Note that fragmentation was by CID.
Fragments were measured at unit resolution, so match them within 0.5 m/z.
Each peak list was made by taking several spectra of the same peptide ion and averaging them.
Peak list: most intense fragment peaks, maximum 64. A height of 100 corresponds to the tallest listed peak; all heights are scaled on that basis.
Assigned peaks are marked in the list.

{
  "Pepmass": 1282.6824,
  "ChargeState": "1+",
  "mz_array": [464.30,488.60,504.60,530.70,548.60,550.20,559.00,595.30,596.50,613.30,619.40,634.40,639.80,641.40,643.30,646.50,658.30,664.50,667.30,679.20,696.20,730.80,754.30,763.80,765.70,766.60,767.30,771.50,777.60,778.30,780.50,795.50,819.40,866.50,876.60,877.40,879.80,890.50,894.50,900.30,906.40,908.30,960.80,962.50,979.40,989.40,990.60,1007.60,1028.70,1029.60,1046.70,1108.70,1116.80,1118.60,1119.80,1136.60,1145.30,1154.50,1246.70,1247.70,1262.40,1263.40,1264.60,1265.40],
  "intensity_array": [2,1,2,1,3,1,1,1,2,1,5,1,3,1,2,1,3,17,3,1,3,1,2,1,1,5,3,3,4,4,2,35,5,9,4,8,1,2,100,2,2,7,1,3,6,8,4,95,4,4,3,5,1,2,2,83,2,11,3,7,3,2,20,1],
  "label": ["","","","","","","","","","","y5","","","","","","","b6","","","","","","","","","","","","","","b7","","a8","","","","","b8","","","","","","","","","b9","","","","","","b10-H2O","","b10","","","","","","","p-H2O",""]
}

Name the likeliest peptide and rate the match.
1. HVQVAEMVIEK, probability 0.99